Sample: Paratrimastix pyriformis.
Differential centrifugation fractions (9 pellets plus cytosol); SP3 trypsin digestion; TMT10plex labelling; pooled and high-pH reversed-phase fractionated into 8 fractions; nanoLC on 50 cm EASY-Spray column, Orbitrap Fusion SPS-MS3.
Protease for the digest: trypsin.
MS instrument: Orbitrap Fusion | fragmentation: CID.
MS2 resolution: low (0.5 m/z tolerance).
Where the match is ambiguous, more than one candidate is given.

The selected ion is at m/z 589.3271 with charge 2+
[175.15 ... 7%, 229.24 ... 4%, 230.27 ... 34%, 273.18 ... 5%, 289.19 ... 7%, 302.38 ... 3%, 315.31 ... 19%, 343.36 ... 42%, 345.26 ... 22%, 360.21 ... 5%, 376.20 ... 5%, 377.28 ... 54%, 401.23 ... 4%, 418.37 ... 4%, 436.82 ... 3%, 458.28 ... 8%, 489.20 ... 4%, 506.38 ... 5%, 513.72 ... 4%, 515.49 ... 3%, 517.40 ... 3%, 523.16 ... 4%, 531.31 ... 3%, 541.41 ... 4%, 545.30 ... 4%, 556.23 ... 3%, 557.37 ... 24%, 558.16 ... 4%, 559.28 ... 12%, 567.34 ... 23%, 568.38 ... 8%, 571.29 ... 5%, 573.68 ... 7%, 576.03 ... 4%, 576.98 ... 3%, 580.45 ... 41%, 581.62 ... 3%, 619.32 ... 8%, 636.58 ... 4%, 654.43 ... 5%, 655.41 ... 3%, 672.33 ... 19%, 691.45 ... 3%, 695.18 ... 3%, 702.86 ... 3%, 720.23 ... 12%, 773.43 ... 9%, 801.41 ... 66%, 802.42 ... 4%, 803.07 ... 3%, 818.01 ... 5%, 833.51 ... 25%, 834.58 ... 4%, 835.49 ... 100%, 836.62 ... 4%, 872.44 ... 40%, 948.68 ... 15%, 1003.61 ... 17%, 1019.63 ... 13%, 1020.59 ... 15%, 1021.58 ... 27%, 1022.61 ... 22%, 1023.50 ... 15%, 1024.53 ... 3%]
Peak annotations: 175.15 y1, 377.28 y3, 506.38 y4, 619.32 y5, 720.23 y6, 833.51 y7, 345.26 b1, 458.28 b2, 559.28 b3, 672.33 b4, 801.41 b5, 872.44 b6, 1003.61 b7, 289.19 y2-17, 360.21 y3-17, 489.20 y4-17, 541.41 b3-18, 654.43 b4-18, 531.31 a3, 773.43 a5, 580.45 precursor-18^2+, 802.42 b5 M+1, 834.58 y7 M+1
Peptide candidates:
- [TMT6plex]-DLTLEAMR	99%
PTMs: a TMT 6/10/11-plex tag on the N-terminus
Calculated monoisotopic mass: 1176.6375 Da
Matched intensity: 45%
Protein match: CAMK family protein kinase (PAPYR_6907, A0ABQ8UGN9)
Protein's organism: Paratrimastix pyriformis
Neutral mass: 1176.640 Da